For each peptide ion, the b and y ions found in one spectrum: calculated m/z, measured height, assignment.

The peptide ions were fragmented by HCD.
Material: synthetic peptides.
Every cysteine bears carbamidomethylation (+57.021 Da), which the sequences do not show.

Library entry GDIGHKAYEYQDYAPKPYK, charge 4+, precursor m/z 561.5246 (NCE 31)
147.113	25	y_1
173.056	14	b_2
268.166	2	y_4(2+)
286.140	2	b_3
310.176	8	y_2
316.692	34	y_5(2+)
340.180	3	b_7(2+)
343.161	2	b_4
352.211	10	y_6(2+)
407.229	84	y_3
421.711	5	b_8(2+)
424.880	5	y_10(3+)
433.742	31	y_7(2+)
480.220	8	b_5
486.233	6	b_9(2+)
491.256	8	y_8(2+)
522.249	3	y_12(3+)
535.324	13	y_4
555.285	18	y_9(2+)
567.764	13	b_10(2+)
588.626	2	y_14(3+)
608.315	7	b_6
631.794	7	b_11(2+)
632.377	97	y_5
634.312	7	y_15(3+)
636.817	17	y_10(2+)
653.320	53	y_16(3+)
679.352	9	b_7
689.307	100	b_12(2+)
691.014	11	y_17(3+)
699.662	3	b_18(3+)
701.338	8	y_11(2+)
703.414	31	y_6
770.839	13	b_13(2+)
782.870	5	y_12(2+)
806.357	6	b_14(2+)
818.388	7	y_13(2+)
842.416	7	b_8
866.477	15	y_7
882.436	10	y_14(2+)
971.458	7	b_9
981.504	24	y_8
1109.563	3	y_9
1134.521	6	b_10
1377.607	3	b_12

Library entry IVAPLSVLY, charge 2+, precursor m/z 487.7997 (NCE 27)
182.081	100	y_1
213.160	21	b_2
284.197	6	b_3
295.165	48	y_2
381.250	14	b_4
494.334	8	b_5
581.366	37	b_6
680.434	49	b_7
691.403	5	y_6
762.440	8	y_7
793.518	5	b_8

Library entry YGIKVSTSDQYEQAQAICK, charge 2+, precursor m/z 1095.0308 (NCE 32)
147.113	10	y_1
221.092	14	b_2
307.143	100	y_2
334.176	15	b_3
420.228	33	y_3
462.271	28	b_4
491.265	37	y_4
561.340	75	b_5
619.323	23	y_5
648.372	19	b_6
690.360	20	y_6
749.419	12	b_7
818.419	17	y_7
836.451	10	b_8
849.902	8	b_15(2+)
885.421	8	b_16(2+)
928.446	25	y_16(2+)
947.461	14	y_8
951.478	18	b_9
984.988	3	y_17(2+)
1079.537	8	b_10
1110.525	14	y_9
1238.583	16	y_10
1242.600	3	b_11
1353.610	5	y_11
1371.643	4	b_12
1440.642	12	y_12
1499.701	3	b_13
1541.690	10	y_13
1628.722	18	y_14
1727.791	3	y_15

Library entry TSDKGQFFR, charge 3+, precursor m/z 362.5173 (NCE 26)
175.119	14	y_1
189.087	7	b_2
235.132	2	y_3(2+)
322.187	20	y_2
391.719	47	y_6(2+)
432.209	2	b_4
449.233	32	y_7(2+)
469.256	30	y_3
489.230	2	b_5
492.749	79	y_8(2+)
597.314	14	y_4
654.336	100	y_5
782.431	10	y_6

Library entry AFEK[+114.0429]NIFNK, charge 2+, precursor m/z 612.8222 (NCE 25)
147.113	42	y_1
219.113	60	b_2
261.156	74	y_2
348.155	21	b_3
408.224	96	y_3
439.248	12	y_6(2+)
503.769	92	y_7(2+)
521.308	25	y_4
577.304	73	y_8(2+)
590.293	44	b_4
635.351	65	y_5
704.336	16	b_5
817.420	52	b_6
877.489	68	y_6
964.489	42	b_7
1006.532	100	y_7
1078.532	26	b_8

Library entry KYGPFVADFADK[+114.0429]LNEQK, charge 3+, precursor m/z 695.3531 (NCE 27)
147.113	30	y_1
275.171	22	y_2
292.166	11	b_2
404.214	18	y_3
437.243	22	y_6(2+)
494.757	24	y_7(2+)
518.257	80	y_4
530.275	19	y_8(2+)
593.308	34	b_5
603.809	31	y_9(2+)
631.341	77	y_5
661.323	11	y_10(2+)
692.377	47	b_6
696.841	13	y_11(2+)
727.359	20	b_12(2+)
746.376	8	y_12(2+)
763.414	26	b_7
840.923	11	b_14(2+)
868.436	16	y_14(2+)
873.479	39	y_6
878.441	100	b_8
896.947	35	y_15(2+)
905.444	20	b_15(2+)
969.473	11	b_16(2+)
978.479	43	y_16(2+)
988.506	78	y_7
1025.509	50	b_9
1059.543	44	y_8
1096.546	34	b_10
1206.611	13	y_9
1211.573	31	b_11
1321.638	18	y_10
1392.675	24	y_11

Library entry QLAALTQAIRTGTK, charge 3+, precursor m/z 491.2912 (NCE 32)
147.113	15	y_1
242.150	10	b_2
248.160	5	y_2
281.669	6	y_5(2+)
305.182	3	y_3
313.187	5	b_3
338.211	5	y_6(2+)
373.730	7	y_7(2+)
406.230	10	y_4
437.759	23	y_8(2+)
488.283	100	y_9(2+)
544.825	75	y_10(2+)
562.331	30	y_5
580.343	60	y_11(2+)
598.356	3	b_6
615.862	78	y_12(2+)
663.380	6	b_13(2+)
672.404	5	y_13(2+)
675.415	34	y_6
746.452	68	y_7
874.510	39	y_8
975.558	33	y_9
1088.642	5	y_10

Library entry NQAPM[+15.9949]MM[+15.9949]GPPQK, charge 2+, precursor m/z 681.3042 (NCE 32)
147.113	6	y_1
243.109	100	b_2
314.146	47	b_3
372.224	7	y_3
469.277	21	y_4
524.735	38	y_9(2+)
526.298	22	y_5
560.253	13	y_10(2+)
673.334	9	y_6
804.374	11	y_7
951.410	6	y_8
1048.462	69	y_9
1119.500	21	y_10

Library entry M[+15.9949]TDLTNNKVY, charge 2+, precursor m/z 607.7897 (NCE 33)
182.081	60	y_1
249.090	100	b_2
281.150	28	y_2
364.117	68	b_3
409.245	18	y_3
467.719	5	b_8(2+)
477.201	22	b_4
517.253	3	b_9(2+)
523.287	11	y_4
578.249	14	b_5
637.330	14	y_5
692.292	6	b_6
738.378	31	y_6
806.335	14	b_7
851.462	15	y_7
934.430	6	b_8
966.489	20	y_8
1033.498	6	b_9
1067.537	6	y_9

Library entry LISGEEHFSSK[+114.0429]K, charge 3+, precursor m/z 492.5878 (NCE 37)
147.113	35	y_1
227.175	23	b_2
389.251	31	y_2
424.225	47	y_6(2+)
476.283	34	y_3
488.746	12	y_7(2+)
544.256	11	b_10(2+)
553.267	31	y_8(2+)
563.315	83	y_4
581.778	25	y_9(2+)
625.294	100	y_10(2+)
681.836	10	y_11(2+)
710.383	93	y_5
847.442	52	y_6
976.485	13	y_7

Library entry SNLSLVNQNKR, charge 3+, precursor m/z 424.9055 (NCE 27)
175.119	6	y_1
202.082	57	b_2
303.214	2	y_2
315.166	5	b_3
330.183	19	y_5(2+)
379.717	41	y_6(2+)
417.257	6	y_3
436.259	70	y_7(2+)
479.775	100	y_8(2+)
515.282	1	b_5
536.317	63	y_9(2+)
545.315	9	y_4
593.339	7	y_10(2+)
659.358	40	y_5
758.427	19	y_6
871.511	4	y_7
958.543	3	y_8

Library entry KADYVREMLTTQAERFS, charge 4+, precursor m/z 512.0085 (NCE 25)
106.050	11	y_1
253.118	3	y_2
305.153	9	y_5(2+)
315.166	2	b_3
369.182	9	y_6(2+)
409.219	9	y_3
419.706	6	y_7(2+)
431.725	5	b_7(2+)
497.245	19	b_8(2+)
503.257	42	b_13(3+)
538.262	37	y_4
546.271	10	b_14(3+)
553.787	42	b_9(2+)
598.305	7	b_15(3+)
604.311	69	b_10(2+)
609.299	100	y_5
647.328	9	b_16(3+)
654.834	37	b_11(2+)
718.864	16	b_12(2+)
737.358	25	y_6
754.382	3	b_13(2+)
838.405	4	y_7
862.442	8	b_7

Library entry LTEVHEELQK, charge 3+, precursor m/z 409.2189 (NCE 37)
138.089	3	y_2(2+)
147.113	95	y_1
215.139	21	b_2
275.171	30	y_2
344.182	2	b_3
355.179	3	b_6(2+)
388.255	30	y_3
392.203	100	y_6(2+)
441.738	14	y_7(2+)
517.298	30	y_4
556.783	3	y_9(2+)
580.309	8	b_5
646.341	46	y_5
709.352	5	b_6
783.400	41	y_6
838.394	16	b_7
882.468	11	y_7

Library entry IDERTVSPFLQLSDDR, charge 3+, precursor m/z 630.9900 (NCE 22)
175.119	3	y_1
229.118	3	b_2
290.146	12	y_2
303.148	2	y_5(2+)
357.693	1	b_6(2+)
367.177	19	y_6(2+)
401.209	4	b_7(2+)
405.173	15	y_3
423.719	23	y_7(2+)
449.735	17	b_8(2+)
492.205	99	y_4
514.262	4	b_4
523.269	40	b_9(2+)
545.780	37	y_9(2+)
579.811	71	b_10(2+)
589.296	10	y_10(2+)
605.289	100	y_5
643.841	94	b_11(2+)
700.383	49	b_12(2+)
714.378	15	b_6
733.348	82	y_6
743.899	7	b_13(2+)
801.410	38	b_7
831.926	4	y_14(2+)
846.432	24	y_7
889.439	7	y_15(2+)
993.500	6	y_8
1045.531	57	b_9
1090.553	4	y_9
1158.615	22	b_10
1177.585	3	y_10
1286.674	6	b_11